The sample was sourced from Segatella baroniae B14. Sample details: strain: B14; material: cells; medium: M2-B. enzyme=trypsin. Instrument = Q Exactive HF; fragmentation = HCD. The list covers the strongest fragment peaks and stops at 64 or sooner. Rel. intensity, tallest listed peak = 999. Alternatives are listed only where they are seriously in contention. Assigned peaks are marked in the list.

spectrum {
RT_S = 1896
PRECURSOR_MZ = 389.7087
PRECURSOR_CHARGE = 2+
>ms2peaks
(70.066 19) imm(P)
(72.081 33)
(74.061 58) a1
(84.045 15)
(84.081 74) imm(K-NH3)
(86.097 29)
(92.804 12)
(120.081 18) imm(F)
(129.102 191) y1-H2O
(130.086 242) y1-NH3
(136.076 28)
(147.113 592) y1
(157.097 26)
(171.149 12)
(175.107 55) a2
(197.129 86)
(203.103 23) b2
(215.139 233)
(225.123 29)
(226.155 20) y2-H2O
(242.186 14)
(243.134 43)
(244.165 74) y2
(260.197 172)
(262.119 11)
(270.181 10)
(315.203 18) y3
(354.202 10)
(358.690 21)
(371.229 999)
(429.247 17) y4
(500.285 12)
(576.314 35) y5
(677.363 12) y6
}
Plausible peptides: {"TTFNAPK": "99%"}
Modifications: none; Molecular formula: C35H55N9O11; Theoretical neutral mass: 777.4021 Da; Error: +1.0 ppm; Share of listed intensity explained: 45%; Cleavages seen: 6 of 6; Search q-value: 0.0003; Protein match: Malonyl CoA-acyl carrier protein transacylase (fabD, D8DYP4); Residues: 216-222; Measured neutral mass: 777.403 Da